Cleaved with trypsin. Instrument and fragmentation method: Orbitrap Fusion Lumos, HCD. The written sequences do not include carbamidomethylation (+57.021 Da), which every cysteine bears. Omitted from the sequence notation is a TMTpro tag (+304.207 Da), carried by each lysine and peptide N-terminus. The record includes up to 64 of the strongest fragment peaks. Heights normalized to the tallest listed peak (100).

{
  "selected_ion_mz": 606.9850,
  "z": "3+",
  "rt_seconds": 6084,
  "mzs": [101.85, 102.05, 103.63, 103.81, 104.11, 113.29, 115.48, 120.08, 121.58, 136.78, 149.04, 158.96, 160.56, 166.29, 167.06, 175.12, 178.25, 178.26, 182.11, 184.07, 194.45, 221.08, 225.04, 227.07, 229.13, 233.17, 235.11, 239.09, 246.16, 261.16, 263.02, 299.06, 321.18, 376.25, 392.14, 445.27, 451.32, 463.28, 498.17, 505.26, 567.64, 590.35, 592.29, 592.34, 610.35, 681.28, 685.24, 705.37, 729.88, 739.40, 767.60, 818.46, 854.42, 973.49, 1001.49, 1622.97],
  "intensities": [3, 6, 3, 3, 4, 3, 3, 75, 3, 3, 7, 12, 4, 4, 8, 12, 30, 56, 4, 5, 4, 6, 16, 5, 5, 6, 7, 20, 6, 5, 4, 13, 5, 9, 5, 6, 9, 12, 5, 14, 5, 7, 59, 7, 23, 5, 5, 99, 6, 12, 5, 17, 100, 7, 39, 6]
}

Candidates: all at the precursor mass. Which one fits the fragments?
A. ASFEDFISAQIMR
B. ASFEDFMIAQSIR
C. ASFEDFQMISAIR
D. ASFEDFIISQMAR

D fits best. Number of matched b and y ions: 9 for A, 8 for B, 8 for C and 12 for D.

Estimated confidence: near certain
Marked peaks: y1+ at 175.12 | y2+ at 246.16 | y4+ at 505.26 | y5+ at 592.29 | y6+ at 705.37 | y7+ at 818.46 | b1+ at 376.25 | b2+ at 463.28 | b3+ at 610.35 | b4+ at 739.40 | b5+ at 854.42 | b6+ at 1001.49 | y2-NH3+ at 229.13 | b2-H2O+ at 445.27 | b3-H2O+ at 592.34 | a6+ at 973.49 | int. FI-CO at 233.17 | int. SF at 235.11 | int. FI at 261.16 | int. FED at 392.14 | immonium E at 102.05 | immonium F at 120.08